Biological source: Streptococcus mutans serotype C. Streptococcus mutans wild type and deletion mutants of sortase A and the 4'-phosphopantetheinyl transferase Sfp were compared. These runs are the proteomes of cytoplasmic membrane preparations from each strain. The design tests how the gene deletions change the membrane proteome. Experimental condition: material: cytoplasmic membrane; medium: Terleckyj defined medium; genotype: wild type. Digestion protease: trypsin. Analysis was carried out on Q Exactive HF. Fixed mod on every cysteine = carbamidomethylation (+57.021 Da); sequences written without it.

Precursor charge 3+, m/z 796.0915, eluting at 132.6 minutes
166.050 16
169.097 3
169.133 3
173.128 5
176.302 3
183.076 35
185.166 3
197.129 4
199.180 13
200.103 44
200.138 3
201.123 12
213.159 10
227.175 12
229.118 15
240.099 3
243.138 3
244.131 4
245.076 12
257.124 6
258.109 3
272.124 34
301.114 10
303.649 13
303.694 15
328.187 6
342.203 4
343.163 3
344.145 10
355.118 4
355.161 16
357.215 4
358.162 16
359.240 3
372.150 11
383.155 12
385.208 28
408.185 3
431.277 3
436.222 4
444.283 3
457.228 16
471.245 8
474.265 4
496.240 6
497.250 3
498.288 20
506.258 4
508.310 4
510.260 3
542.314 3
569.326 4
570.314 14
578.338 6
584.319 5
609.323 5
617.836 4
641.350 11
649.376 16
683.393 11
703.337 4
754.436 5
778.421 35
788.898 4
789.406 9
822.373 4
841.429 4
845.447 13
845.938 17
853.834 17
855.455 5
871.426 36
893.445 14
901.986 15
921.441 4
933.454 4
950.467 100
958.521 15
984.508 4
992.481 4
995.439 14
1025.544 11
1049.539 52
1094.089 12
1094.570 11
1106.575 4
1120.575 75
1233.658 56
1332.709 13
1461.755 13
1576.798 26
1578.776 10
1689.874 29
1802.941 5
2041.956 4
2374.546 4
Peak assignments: 431.277 [y3] | 578.338 [y4] | 649.376 [y5] | 778.421 [y6] | 893.445 [y7] | 950.467 [y8] | 1049.539 [y9] | 1120.575 [y10] | 1233.658 [y11] | 1332.709 [y12] | 1461.755 [y13] | 1576.798 [y14] | 788.898 [y14++] | 1689.874 [y15] | 845.447 [y15++] | 1802.941 [y16] | 901.986 [y16++] | 958.521 [y17++] | 1094.089 [y20++] | 200.103 [b2] | 257.124 [b3] | 372.150 [b4] | 933.454 [y8-NH3] | 183.076 [b2-NH3] | 240.099 [b3-NH3] | 355.118 [b4-NH3] | 185.166 [internal VL-CO] | 199.180 [internal LI-CO] | 201.123 [internal LD-CO] | 213.159 [internal VL] | 227.175 [internal LI] | 229.118 [internal LD] | 245.076 [internal DE] | 272.124 [internal GDV] | 301.114 [internal QGD] | 328.187 [internal DVL] | 342.203 [internal ILD] | 343.163 [internal AVGD] | 344.145 [internal DEV] | 358.162 [internal LDE] | 385.208 [internal GDVL] | 457.228 [internal LDEV] | 471.245 [internal ILDE]
Rank 1: AQGDVLILDEVLAVGDEAFQRK
Posterior probability: 99%
Formula: C105H172N28O35 | Theoretical neutral mass: 2385.2540 Da | Precursor mass error: -0.6 ppm | Matched intensity: 68% | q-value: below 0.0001 | Protein match: ABC transporter ATP-binding protein (rgpDc, O82876) | Protein positions: 168-189 | Organism: Streptococcus mutans | Residues the ladder does not order: A1-Q2, Q20-K22